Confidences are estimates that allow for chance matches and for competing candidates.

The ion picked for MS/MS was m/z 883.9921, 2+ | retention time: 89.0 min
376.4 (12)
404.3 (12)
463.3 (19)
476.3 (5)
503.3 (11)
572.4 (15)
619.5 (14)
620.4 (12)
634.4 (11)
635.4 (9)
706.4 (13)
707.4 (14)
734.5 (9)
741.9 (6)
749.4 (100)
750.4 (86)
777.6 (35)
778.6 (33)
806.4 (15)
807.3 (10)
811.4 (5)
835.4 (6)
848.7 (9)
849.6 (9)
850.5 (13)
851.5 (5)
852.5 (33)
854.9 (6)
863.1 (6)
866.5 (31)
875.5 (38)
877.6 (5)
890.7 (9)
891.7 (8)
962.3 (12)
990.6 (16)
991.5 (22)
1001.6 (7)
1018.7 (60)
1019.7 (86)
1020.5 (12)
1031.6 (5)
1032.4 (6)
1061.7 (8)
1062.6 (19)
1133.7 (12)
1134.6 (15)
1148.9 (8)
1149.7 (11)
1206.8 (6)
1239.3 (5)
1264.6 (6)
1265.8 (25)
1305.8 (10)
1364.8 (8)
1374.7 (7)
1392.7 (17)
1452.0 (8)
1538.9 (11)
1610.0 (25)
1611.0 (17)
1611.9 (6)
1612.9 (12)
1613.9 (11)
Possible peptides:
1. [TMT6plex]-SSVMDGAIASGVSK[TMT6plex] [0.99]
Mods: a TMT 6/10/11-plex tag on the N-terminus and a TMT 6/10/11-plex tag on K14 | Precursor mass error: +2.6 ppm | Matched intensity: 35% | Precursor neutral mass: 1765.970 Da | Order not fixed by the main ion series: S1-S2, G11-V12
Assigned peaks: b5 749.4, y9 1018.7, y6 777.6, y2 463.3, b8 990.6, b6 806.4, y4 619.5, y5 706.4, b2 404.3, y1 376.4, y10 1133.7, b3 503.3, b4 634.4, b6+i 807.3, y7 890.7, b9 1061.7, b13-NH3 1374.7, y9-NH3 1001.6, y11 1264.6, b7 877.6

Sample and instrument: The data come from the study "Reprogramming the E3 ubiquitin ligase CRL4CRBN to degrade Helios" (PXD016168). The sample analysed here came from Homo sapiens. Experimental condition: run type: fraction series; strain: Jurkat; material: cells; health: T-cell acute lymphoblastic leukemia cell line; time: 4 hours; tmt channels: vehicle (DMSO) x3, ALV1 1 µM, ALV2 1 µM; fraction: 15. Enzyme: trypsin. Fragment spectra were generated by CID and measured on Orbitrap Fusion Lumos. Low-resolution MS/MS; allow 0.5 m/z on fragment masses.